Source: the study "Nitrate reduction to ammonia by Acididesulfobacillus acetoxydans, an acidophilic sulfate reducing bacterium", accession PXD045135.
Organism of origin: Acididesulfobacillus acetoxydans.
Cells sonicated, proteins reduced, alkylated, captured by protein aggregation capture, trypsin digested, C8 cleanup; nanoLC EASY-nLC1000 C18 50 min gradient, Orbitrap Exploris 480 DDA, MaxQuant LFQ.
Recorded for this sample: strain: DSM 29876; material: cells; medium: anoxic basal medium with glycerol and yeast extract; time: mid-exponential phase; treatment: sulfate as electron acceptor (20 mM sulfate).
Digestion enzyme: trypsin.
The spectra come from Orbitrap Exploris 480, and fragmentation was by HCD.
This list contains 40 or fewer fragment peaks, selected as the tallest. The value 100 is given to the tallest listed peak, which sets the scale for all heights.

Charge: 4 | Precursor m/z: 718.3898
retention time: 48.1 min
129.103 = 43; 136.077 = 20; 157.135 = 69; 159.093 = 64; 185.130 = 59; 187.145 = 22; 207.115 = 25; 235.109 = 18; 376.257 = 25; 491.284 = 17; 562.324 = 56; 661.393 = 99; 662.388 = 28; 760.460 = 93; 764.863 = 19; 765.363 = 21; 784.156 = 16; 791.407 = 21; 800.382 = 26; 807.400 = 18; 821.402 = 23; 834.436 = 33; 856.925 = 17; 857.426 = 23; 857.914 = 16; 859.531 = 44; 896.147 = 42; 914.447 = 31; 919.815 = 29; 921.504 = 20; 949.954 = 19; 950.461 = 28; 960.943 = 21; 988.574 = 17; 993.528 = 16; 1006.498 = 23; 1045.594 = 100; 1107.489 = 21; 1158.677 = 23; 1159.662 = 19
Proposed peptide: IAWEEAEHASKFAELLGEVVVADTKK, probable
Theoretical neutral mass: 2869.4862 Da
Intensity explained: 62%
Backbone bonds with an ion: 12 of 25
Organism: Acididesulfobacillus acetoxydans
Observed mass: 2869.530 Da
Ions assigned: 1045.594 -> y10; 661.393 -> y6; 760.460 -> y7; 157.135 -> a2; 159.093 -> Imm-W; 185.130 -> b2; 562.324 -> y5; 859.531 -> y8; 129.103 -> y1-H2O; 919.815 -> y25+++; 800.382 -> b14++; 376.257 -> y3; 1006.498 -> b18++; 857.426 -> b15++ isotope; 1158.677 -> y11; 856.925 -> b15++; 491.284 -> y4; 988.574 -> y9